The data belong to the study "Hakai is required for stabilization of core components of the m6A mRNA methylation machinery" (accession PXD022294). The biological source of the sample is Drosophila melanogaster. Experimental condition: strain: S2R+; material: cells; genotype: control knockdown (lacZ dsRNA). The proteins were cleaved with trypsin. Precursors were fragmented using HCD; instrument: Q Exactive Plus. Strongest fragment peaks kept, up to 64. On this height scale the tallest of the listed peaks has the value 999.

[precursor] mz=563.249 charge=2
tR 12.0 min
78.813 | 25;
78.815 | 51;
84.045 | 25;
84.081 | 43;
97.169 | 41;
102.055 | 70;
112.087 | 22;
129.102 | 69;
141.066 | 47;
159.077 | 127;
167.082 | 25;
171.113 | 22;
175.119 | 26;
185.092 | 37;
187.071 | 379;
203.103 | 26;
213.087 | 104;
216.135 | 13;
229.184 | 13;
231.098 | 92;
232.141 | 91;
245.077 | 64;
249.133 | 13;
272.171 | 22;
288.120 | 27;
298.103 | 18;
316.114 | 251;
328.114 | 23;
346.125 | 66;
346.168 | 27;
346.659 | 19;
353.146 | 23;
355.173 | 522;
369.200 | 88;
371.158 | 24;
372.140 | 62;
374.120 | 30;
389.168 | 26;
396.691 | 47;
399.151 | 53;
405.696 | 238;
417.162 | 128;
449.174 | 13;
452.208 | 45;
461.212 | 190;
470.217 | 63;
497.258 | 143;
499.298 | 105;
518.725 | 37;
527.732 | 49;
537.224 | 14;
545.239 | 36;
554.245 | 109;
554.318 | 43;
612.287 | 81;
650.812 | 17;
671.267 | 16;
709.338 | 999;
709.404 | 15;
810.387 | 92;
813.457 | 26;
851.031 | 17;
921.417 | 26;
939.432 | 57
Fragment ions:
- y6, 709.338
- y6²⁺, 355.173
- b2, 187.071
- b3, 316.114
- y7²⁺, 405.696
- y8-H2O²⁺, 461.212
- y4, 497.258
- b4, 417.162
- a2, 159.077
- precursor-H2O²⁺, 554.245
- int PD, 213.087
- y7, 810.387
- int ET, 231.098
- y2, 232.141
- y3, 369.200
- y5, 612.287
- immonium E, 102.055
- int DET, 346.125
- int DE, 245.077
- y8²⁺, 470.217
- y8, 939.432
- b4-H2O, 399.151
- y9²⁺, 527.732
- y7-H2O²⁺, 396.691
- int PD-CO, 185.092
- y9-H2O²⁺, 518.725
- y6-H2O²⁺, 346.168
- a3, 288.120
- y8-H2O, 921.417
- int ET-CO, 203.103
- y1, 175.119
- a4, 389.168
- immonium E-H2O, 84.045
- int DET-H2O, 328.114
- immonium R-NH3, 112.087
- y6-NH3²⁺, 346.659
- b3-H2O, 298.103
Match: ADETPDQHGR
Confidence in the match: 0.99
Modified residues: none
Calculated mass: 1124.4847 Da
Backbone bonds with an ion: 9 of 9
From protein: Protein transport protein Sec31A (Sec31, A0A0B4LEZ1)
Location: 437-446
Protein's organism: Drosophila melanogaster
Neutral mass: 1124.483 Da